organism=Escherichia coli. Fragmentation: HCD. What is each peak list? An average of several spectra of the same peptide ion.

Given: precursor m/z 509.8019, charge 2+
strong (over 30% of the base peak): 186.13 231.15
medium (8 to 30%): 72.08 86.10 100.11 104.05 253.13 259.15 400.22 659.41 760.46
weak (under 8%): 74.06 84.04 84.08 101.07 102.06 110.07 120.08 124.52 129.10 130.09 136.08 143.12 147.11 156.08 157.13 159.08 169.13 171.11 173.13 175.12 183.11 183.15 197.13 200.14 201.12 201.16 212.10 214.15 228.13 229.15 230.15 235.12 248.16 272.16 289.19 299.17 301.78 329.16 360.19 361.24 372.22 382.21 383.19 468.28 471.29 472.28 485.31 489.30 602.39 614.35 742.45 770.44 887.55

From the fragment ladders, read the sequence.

The uncharged mass of the precursor at m/z 509.8019 (2+) is 1017.589 Da.

Stepping through the y ions from the C-terminus, beginning from water plus a proton (19.018):
y1 147.11: +128.09 = K
y2 248.16: +101.05 = T
y3 361.24: +113.08 = L/I
y4 489.30: +128.06 = Q
y5 602.39: +113.09 = L/I
y6 659.41: +57.02 = G
y7 760.46: +101.05 = T
y8 887.55: +127.09 = L/I(+14.02)
MH+ exceeds the last y ion by 131.05, corresponding to M

Here is the b series, read from the N-terminus and starting from a proton (1.007):
b 259.15: +258.14 = residues left unassigned
b 360.19: +101.04 = T

Matched peptide: MI[Methyl]TGIQITK. Calculated mass: 1017.589 Da. Caveat: nothing in these steps tells L from I.

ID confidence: 99%
Fragment matches: 74.06 imm T, 84.04 imm Q-NH3, 84.08 imm K-NH3, 86.10 imm L/I, 101.07 imm Q, 104.05 imm M, 129.10 y1-H2O, 130.09 y1-NH3, 143.12 GI-CO internal, 147.11 y1, 159.08 TG internal, 171.11 GI internal, 201.16 I[Methyl]T-CO internal, 229.15 I[Methyl]T internal, 230.15 y2-H2O, 231.15 a2, 248.16 y2, 259.15 b2, 272.16 TGI internal, 299.17 GIQ internal, 360.19 b3, 361.24 y3, 400.22 TGIQ internal, 471.29 y4-H2O, 472.28 y4-NH3, 489.30 y4, 602.39 y5, 659.41 y6, 742.45 y7-H2O, 760.46 y7, 887.55 y8